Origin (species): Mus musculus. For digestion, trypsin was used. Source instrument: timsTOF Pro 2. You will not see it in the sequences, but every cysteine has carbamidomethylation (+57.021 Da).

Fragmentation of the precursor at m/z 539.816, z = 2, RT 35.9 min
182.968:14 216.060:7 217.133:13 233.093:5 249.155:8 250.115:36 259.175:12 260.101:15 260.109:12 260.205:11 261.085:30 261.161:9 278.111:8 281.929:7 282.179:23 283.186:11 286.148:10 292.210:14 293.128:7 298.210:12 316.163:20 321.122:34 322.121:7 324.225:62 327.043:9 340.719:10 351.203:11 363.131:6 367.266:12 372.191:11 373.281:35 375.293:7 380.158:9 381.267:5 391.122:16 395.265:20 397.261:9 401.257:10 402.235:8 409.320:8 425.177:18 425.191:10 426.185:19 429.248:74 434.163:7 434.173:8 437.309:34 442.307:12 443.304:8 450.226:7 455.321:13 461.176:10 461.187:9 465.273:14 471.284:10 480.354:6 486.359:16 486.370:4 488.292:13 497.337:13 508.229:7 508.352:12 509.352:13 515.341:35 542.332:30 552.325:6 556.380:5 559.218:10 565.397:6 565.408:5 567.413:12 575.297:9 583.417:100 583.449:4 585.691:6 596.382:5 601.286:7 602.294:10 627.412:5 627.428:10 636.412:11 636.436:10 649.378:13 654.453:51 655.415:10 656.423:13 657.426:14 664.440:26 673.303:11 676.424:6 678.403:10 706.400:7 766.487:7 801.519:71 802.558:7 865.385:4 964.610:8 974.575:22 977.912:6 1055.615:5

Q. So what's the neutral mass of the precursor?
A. 1077.617 Da, the result of (m/z minus 1.00728) times 2.

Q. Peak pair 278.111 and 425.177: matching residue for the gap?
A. It works out to 147.066, which fits phenylalanine (F) (residue mass 147.068).

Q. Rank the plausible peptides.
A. {"NYFAPLLLK": 0.99}

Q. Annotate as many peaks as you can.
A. 583.417 y5, 429.248 internal FAPL, 801.519 y7, 324.225 internal PLL, 654.453 y6, 250.115 a2, 373.281 y3, 437.309 internal PLLL, 261.085 b2-NH3, 282.179 internal APL, 316.163 internal FAP, 395.265 internal APLL, 425.177 b3, 260.101 b2-H2O, 292.210 y5(2+), 278.111 b2, 486.370 y4

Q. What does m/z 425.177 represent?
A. The signal at m/z 425.177 is annotated b3: the first 3 residues (NYF), charge 1+.

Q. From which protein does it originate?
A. NPC intracellular cholesterol transporter 1 (Npc1, O35604), residues 823 to 831.

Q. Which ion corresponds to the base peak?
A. m/z 583.417 is assigned as y5, that is, the last 5 residues (PLLLK), charge 1+.